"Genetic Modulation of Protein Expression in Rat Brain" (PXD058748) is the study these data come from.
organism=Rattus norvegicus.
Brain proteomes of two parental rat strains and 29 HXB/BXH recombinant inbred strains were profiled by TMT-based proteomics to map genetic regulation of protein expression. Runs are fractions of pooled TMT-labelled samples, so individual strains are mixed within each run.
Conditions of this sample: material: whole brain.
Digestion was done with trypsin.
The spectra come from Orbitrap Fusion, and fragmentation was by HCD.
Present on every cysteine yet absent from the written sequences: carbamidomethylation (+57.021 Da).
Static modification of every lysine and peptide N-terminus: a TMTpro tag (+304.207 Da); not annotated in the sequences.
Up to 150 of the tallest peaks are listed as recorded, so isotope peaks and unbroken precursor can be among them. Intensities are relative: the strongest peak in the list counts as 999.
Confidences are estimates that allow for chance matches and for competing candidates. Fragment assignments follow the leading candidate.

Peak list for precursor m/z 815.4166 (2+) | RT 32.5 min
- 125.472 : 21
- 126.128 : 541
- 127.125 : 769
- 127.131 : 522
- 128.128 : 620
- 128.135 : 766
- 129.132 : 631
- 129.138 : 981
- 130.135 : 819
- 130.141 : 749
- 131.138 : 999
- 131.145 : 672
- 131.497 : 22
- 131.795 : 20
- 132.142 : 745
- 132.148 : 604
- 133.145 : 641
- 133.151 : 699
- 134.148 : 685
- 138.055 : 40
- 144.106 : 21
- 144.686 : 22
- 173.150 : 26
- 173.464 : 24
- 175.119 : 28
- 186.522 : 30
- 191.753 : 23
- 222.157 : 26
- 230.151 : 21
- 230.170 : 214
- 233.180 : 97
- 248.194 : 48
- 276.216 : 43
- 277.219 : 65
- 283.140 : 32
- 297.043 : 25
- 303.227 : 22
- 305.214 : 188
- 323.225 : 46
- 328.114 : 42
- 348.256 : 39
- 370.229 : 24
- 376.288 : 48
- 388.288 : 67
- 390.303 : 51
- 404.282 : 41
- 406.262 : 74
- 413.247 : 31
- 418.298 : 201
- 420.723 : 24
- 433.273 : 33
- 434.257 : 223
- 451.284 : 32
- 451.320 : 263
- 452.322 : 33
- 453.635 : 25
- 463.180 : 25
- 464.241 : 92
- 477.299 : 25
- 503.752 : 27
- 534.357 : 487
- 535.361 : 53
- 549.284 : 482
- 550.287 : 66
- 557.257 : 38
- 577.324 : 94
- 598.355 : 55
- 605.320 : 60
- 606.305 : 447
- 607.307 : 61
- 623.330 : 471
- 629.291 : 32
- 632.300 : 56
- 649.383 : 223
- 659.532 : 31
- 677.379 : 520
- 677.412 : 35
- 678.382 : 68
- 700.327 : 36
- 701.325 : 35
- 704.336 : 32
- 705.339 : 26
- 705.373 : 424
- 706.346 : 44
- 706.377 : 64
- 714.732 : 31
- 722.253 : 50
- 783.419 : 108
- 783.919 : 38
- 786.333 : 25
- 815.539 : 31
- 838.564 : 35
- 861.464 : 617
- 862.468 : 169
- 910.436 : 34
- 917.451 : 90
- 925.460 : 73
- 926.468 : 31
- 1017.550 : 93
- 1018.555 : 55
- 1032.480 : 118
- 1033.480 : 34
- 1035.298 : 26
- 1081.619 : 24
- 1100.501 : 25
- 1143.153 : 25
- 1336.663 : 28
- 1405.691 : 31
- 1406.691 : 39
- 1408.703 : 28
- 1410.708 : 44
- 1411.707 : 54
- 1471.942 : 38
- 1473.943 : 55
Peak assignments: 126.13 [tag reporter]; 127.13 [tag reporter]; 127.13 [tag reporter]; 128.13 [tag reporter]; 128.14 [tag reporter]; 129.13 [tag reporter]; 129.14 [tag reporter]; 130.14 [tag reporter]; 130.14 [tag reporter]; 131.14 [tag reporter]; 131.15 [tag reporter]; 132.14 [tag reporter]; 132.15 [tag reporter]; 133.15 [tag reporter]; 133.15 [tag reporter]; 134.15 [tag reporter]; 305.21 [whole tag]; 328.11 [internal PDD]; 406.26 [a1]; 434.26 [b1]; 451.32 [y1]; 452.32 [y1 isotope]; 534.36 [y2-CH4SO]; 535.36 [y2-CH4SO isotope]; 549.28 [b2]; 550.29 [b2 isotope]; 598.36 [y2]; 606.31 [b3]; 607.31 [b3 isotope]; 649.38 [y3-CH4SO]; 677.38 [a4]; 678.38 [a4 isotope]; 705.37 [b4]; 706.38 [b4 isotope]; 783.42 [precursor-CH4SO++]; 783.92 [precursor-CH4SO++ isotope]; 861.46 [y5-CH4SO]; 862.47 [y5-CH4SO isotope]; 917.45 [b6]; 925.46 [y5]; 926.47 [y5 isotope]; 1017.55 [y7-CH4SO]; 1018.56 [y7-CH4SO isotope]; 1032.48 [b7]; 1033.48 [b7 isotope]
Best candidate: EDGVPDDM[Oxidation]K
ID confidence: 0.99
Calculated monoisotopic mass: 1628.8213 Da | Precursor mass error: -1.6 ppm | Intensity explained: 83% | Organism: Rattus norvegicus | Neutral mass: 1628.819 Da